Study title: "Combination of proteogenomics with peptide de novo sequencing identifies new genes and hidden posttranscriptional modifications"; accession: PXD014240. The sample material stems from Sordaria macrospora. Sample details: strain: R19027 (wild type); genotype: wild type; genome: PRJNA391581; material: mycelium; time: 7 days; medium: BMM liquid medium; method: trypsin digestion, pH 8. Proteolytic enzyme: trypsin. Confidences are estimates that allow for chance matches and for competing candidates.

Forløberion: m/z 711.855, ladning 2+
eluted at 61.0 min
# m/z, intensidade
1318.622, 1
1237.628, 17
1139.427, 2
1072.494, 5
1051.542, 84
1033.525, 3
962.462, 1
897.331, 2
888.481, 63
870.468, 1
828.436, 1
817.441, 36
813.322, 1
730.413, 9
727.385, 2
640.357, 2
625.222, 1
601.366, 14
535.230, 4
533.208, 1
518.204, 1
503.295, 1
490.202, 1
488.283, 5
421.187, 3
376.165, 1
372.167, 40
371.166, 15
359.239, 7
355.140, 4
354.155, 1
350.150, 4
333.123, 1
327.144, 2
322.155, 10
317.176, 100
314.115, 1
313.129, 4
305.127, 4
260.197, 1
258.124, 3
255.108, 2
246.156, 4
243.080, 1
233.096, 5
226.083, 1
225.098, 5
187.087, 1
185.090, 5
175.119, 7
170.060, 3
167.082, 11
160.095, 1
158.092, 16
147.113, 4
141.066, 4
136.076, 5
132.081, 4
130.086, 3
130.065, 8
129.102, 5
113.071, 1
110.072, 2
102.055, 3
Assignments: 175.119 [y1 +R]; 246.156 [y2 +A]; 359.239 [y3 +L]; 488.283 [y4 +E]; 601.366 [y5 +L]; 730.413 [y6 +E]; 817.441 [y7 +S]; 888.481 [y8 +A]; 1051.542 [y9 +Y]; 1237.628 [y10 +W]; 372.167 [b3 +NAW]; 535.230 [b4 +Y]; 870.468 [y8-H2O]; 1033.525 [y9-H2O]; 354.155 [b3-H2O]; 355.140 [b3-NH3]; 518.204 [b4-NH3]; 158.092 [a2]; 258.124 [AW internal]; 322.155 [WY-CO internal]; 350.150 [WY internal]; 421.187 [AWY internal]; 102.055 [Imm-E]; 136.076 [Imm-Y]
Sequence: NAWYASELELAR, probability 99%
Mods: none
Bond coverage: 10 of 11
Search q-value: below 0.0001
Measured neutral mass: 1421.695 Da